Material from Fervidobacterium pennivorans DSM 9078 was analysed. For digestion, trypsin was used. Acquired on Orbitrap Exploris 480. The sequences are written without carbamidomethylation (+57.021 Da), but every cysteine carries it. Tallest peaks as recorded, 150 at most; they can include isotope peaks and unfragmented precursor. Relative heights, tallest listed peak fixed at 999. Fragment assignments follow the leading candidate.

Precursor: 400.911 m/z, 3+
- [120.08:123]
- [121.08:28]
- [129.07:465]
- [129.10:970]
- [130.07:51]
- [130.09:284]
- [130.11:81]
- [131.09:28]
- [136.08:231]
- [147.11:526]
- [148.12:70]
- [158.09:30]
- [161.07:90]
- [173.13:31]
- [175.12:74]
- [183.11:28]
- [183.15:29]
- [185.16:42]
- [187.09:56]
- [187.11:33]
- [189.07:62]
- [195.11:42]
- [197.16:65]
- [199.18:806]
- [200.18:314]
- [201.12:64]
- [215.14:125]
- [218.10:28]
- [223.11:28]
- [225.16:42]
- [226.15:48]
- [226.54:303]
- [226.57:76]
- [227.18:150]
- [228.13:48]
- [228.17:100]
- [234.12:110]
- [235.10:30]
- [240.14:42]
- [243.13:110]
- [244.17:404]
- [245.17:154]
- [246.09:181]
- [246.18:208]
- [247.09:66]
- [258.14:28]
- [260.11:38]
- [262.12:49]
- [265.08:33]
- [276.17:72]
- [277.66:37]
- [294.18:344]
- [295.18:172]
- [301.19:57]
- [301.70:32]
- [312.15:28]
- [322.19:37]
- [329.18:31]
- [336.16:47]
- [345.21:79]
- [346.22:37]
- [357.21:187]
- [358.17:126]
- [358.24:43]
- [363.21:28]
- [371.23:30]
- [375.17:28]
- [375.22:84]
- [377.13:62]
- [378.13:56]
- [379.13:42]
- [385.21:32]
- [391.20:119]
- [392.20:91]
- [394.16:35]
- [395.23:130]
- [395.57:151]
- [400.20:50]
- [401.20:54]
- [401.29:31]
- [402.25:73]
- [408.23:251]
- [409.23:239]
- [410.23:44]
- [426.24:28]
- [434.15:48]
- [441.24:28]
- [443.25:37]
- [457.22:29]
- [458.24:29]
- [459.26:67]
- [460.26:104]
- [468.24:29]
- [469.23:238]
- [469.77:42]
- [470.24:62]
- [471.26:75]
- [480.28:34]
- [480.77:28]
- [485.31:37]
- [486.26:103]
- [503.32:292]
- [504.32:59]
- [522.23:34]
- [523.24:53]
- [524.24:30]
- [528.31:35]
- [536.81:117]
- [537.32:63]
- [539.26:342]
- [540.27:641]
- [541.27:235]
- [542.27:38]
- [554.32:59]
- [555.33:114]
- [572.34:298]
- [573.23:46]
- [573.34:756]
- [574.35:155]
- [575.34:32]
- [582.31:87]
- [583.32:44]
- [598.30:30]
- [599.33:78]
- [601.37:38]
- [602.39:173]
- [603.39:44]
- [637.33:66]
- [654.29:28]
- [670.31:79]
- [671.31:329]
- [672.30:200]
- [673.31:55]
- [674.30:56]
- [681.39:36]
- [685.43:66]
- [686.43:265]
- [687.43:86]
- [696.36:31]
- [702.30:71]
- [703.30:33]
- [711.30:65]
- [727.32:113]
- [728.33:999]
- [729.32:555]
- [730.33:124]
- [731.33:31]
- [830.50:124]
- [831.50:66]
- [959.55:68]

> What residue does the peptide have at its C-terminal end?
Lysine, i.e. K.

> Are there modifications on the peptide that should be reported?
Negative.

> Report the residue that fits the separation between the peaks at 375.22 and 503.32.
The match is lysine (K): gap 128.10, residue mass 128.09.

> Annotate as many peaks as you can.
{"129.10": "y1-18", "147.11": "y1", "503.32": "y4", "130.09": "y1-17", "469.23": "b4-17", "246.18": "y2", "357.21": "y3-18", "602.39": "y5", "395.57": "p-17^3+i", "395.23": "p-17^3", "830.50": "y7", "536.81": "y9^2", "486.26": "b4", "582.31": "b5-17", "375.22": "y3", "130.11": "y1-18+i", "599.33": "b5", "471.26": "y8-18^2", "148.12": "y1+i", "959.55": "y8", "831.50": "y7+i", "537.32": "y9^2+i", "504.32": "y4+i", "583.32": "b5-17+i", "603.39": "y5+i", "358.24": "y6^2", "469.77": "b8-17^2", "225.16": "b2-17", "485.31": "y4-18", "681.39": "b6-17", "528.31": "y9-17^2", "480.28": "y8^2", "301.70": "y5^2", "371.23": "b3", "468.24": "b4-18", "457.22": "int EDIV", "131.09": "y1-17+i"}

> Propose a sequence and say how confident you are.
{"KLEDIVKEVK": "99%"}
Probable co-eluting peptide: AGMMNFK (2+), giving b2 129.07, b3 260.11, y2 294.18, y3 408.23, y4 539.26, y5 670.31